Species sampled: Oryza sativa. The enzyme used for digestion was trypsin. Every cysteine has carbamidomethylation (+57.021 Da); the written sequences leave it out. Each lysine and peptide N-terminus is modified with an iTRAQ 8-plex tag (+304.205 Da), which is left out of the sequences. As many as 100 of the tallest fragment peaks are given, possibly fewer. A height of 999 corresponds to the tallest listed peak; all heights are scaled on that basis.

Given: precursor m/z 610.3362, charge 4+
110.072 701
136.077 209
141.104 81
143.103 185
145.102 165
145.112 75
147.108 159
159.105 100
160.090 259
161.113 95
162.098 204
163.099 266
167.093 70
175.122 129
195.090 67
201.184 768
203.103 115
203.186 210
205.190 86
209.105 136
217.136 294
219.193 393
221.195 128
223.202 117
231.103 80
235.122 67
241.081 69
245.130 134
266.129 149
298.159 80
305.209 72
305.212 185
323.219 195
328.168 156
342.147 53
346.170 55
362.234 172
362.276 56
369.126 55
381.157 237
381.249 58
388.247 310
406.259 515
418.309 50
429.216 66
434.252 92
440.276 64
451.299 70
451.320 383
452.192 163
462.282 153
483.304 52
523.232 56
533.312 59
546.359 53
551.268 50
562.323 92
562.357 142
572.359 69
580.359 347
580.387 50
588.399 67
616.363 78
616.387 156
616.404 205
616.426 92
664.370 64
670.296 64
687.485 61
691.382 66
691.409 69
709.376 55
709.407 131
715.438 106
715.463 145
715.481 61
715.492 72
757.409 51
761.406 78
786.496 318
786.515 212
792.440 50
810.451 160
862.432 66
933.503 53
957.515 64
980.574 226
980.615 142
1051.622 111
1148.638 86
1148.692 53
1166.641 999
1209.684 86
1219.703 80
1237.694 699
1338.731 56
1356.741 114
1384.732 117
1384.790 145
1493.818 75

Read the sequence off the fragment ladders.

The precursor has m/z 610.3362 and charge 4+, which gives a neutral mass of 2437.316 Da.

Starting from water plus a proton (19.018), the y series reads from the C-terminus:
y1 451.320: +432.302 = K(+304.21)
y2 580.359: +129.039 = E
y3 709.407: +129.048 = E
y4 810.451: +101.044 = T
y5 957.515: +147.064 = F
Last y ion to MH+: 1480.81 = a stretch that the mass alone does not identify

Starting from a proton (1.007), the b series reads from the N-terminus:
b1 406.259: +405.252 = T with the terminal +304.21
b3 616.404: +210.145 = a gap that may be L/I + P (this step gives no order)
b4 715.463: +99.059 = V
b5 786.496: +71.033 = A
b7 980.574: +194.078 = a gap that may be G + H (this step gives no order)
b8 1051.622: +71.048 = A
b9 1166.641: +115.019 = D
b10 1237.694: +71.053 = A

Joining the ladders at b 1237.694 and y 957.515: 244.12 = a gap that may be F + P, or L/I + M (this step gives no order)

Together the steps give T<210.145>VA<194.078>ADA<244.12>FTEEK, with each open stretch written as its mass.

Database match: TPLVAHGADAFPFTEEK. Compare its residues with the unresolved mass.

PL weighs 210.137, for the gap of 210.145.
HG weighs 194.080, for the gap of 194.078.
FP weighs 244.121, for the gap of 244.12.
Total: 2437.310 Da calculated, 2437.316 Da from the precursor.

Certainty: 99%
Assigned peaks:
* 110.07 = imm(H)
* 305.21 = intact tag
* 381.25 = internal PLVA
* 406.26 = b1
* 451.32 = y1
* 462.28 = b6^2+
* 562.36 = y2-18
* 580.36 = y2
* 588.40 = a3
* 616.40 = b3
* 691.38 = y3-18
* 709.41 = y3
* 715.46 = b4
* 786.50 = b5
* 792.44 = y4-18
* 810.45 = y4
* 862.43 = y13^2+
* 957.52 = y5
* 980.57 = b7
* 1051.62 = b8
* 1148.64 = b9-18
* 1166.64 = b9
* 1209.68 = a10
* 1237.69 = b10
* 1384.73 = b11